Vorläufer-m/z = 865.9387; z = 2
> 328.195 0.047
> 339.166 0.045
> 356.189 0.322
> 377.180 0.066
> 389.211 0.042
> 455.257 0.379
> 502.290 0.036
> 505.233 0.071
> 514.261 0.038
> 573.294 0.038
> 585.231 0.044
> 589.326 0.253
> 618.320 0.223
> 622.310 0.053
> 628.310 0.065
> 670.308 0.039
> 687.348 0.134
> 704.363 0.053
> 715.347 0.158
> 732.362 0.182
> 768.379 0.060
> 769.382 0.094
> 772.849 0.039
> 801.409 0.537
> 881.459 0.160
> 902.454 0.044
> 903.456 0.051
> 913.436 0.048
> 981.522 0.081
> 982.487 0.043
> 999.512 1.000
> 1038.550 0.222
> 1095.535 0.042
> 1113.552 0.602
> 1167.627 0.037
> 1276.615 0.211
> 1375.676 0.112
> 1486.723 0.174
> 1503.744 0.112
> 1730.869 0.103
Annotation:
- 389.211: y3
- 502.290: y4
- 589.326: y5
- 704.363: y6
- 801.409: y7
- 902.454: y8
- 999.512: y9
- 1113.552: y10
- 1276.615: y11
- 1375.676: y12
- 1503.744: y13
- 356.189: b3
- 455.257: b4
- 618.320: b5
- 732.362: b6
- 982.487: y9-NH3
- 1095.535: y10-H2O
- 1486.723: y13-NH3
- 339.166: b3-NH3
- 715.347: b6-NH3
- 913.436: b8-NH3
- 328.195: a3
- 1730.869: precursor
- 377.180: internal VYN
- 505.233: internal QVYN
Top candidate: NIQVYNPTPN[+0.9840]SLDVR
Conf.: very high
Alternative assignments: nothing close
Chemical formula: C75H119N21O26; Calculated monoisotopic mass: 1729.8635 Da; Precursor error: -0.4 ppm; Share of listed intensity explained: 81%; Organism: Mus musculus; Measured neutral mass: 1729.863 Da

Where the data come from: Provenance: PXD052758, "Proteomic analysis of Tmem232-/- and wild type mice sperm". This sample is of Mus musculus origin. The study asks how loss of the transmembrane protein TMEM232 causes immotile, malformed sperm and male infertility in mice. Sperm from caudal epididymides of three Tmem232 knockout and three wild-type adult mice were compared by TMT-labelled quantitative proteomics. Sperm lysed in 8 M urea with protease inhibitors, sonicated, BCA-quantified, trypsin-digested, TMT-labelled; UPLC coupled to timsTOF Pro; MaxQuant search against UniProt mouse. Experimental condition: material: sperm from caudal epididymis; time: 8 weeks old; multiplexed genotypes: Tmem232 knockout and wild type. Digestion: trypsin. MS instrument: timsTOF Pro. The software merged each recognised isotope cluster into one peak at charge 1.